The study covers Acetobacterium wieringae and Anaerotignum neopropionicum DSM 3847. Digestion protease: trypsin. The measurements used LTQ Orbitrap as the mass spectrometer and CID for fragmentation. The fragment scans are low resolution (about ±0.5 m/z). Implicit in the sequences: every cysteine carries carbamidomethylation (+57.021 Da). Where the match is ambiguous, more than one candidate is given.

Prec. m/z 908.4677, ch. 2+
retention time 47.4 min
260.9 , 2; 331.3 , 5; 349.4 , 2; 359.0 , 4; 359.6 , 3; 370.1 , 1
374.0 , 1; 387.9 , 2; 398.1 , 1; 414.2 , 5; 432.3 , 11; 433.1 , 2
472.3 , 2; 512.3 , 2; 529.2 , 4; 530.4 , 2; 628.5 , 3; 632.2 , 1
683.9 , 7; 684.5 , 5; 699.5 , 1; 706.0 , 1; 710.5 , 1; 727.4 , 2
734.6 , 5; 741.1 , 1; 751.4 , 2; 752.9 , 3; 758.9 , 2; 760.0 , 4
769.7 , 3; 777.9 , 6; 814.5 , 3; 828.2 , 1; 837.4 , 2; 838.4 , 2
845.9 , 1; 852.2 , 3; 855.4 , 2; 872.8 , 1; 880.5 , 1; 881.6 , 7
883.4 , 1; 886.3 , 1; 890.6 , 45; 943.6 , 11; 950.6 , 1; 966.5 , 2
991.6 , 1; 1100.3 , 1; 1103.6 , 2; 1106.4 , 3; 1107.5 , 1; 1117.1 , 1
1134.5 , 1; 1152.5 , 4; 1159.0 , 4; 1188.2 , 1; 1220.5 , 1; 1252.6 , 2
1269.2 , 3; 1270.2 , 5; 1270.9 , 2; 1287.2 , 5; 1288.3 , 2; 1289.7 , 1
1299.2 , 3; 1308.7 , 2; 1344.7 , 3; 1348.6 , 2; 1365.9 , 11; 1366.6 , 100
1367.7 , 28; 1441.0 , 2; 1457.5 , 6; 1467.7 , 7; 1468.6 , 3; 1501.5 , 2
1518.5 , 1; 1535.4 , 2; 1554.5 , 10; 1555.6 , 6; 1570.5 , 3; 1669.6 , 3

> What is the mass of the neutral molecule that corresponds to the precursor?
Result 1814.921 Da; calc: (m/z − 1.00728) × 2.

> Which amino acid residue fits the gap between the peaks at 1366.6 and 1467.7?
The separation is 101.1, consistent with threonine (T) at residue mass 101.0.

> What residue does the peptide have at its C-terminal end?
Lysine, i.e. K.

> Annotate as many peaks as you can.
[(359.0, "y3"), (628.5, "y6"), (814.5, "y8"), (943.6, "y9"), (1106.4, "y10"), (1366.6, "y12"), (683.9, "y12++"), (1467.7, "y13"), (1554.5, "y14"), (777.9, "y14++"), (1287.2, "b11"), (1457.5, "b13"), (1570.5, "b14"), (1669.6, "b15"), (432.3, "b4-H2O"), (855.4, "b7-H2O"), (1107.5, "y10 isotope"), (1288.3, "b11 isotope"), (1367.7, "y12 isotope"), (1468.6, "y13 isotope"), (1555.6, "y14 isotope")]

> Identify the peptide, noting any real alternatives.
NFSTPYYEDAVGLLVK, probability 99%

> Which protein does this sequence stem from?
Transporter substrate-binding domain-containing protein (FXB42_05395, A0A5D0WSJ1, Acetobacterium wieringae), residues 127 to 142 (shared; other genes: 1).